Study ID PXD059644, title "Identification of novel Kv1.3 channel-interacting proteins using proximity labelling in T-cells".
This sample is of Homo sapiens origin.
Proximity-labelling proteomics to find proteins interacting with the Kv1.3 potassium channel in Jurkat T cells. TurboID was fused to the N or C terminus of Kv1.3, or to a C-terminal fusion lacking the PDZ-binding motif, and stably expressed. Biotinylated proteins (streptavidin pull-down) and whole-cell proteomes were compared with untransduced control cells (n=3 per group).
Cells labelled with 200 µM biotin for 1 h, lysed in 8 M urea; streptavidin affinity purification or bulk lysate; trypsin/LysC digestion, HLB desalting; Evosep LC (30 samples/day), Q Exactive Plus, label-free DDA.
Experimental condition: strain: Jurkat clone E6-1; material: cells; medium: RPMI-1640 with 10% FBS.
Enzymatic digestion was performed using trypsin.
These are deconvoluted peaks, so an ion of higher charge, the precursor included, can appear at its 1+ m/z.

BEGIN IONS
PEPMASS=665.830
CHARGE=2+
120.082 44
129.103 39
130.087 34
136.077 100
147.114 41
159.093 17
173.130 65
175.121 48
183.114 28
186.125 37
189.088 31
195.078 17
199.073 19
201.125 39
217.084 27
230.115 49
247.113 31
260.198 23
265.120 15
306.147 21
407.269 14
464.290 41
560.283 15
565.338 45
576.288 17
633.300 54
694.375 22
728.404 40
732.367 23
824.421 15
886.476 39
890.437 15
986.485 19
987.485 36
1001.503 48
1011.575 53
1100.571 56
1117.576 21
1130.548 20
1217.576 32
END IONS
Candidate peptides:
  LSEDGTYTGFIK, probability 0.99
Mods: none; Chemical formula: C60H91N13O21; Share of listed intensity explained: 60%; Backbone bonds with an ion: 10 of 11; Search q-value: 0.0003; Source protein: Ras association domain-containing protein 5 (RASSF5, Q8WWW0); Position in protein: 230-241
Fragment assignments: y1 147.114 | y2 260.198 | y3 407.269 | y4 464.290 | y5 565.338 | y6 728.404 | y8 886.476 | y9 1001.503 | y10 1130.548 | y11 1217.576 | b2 201.125 | y1-18 129.103 | y1-17 130.087 | b2-18 183.114 | a2 173.130 | internal SE-28 189.088 | internal SE-18 199.073 | internal SE 217.084 | internal TY 265.120 | internal TGF 306.147 | immonium F 120.082 | immonium Y 136.077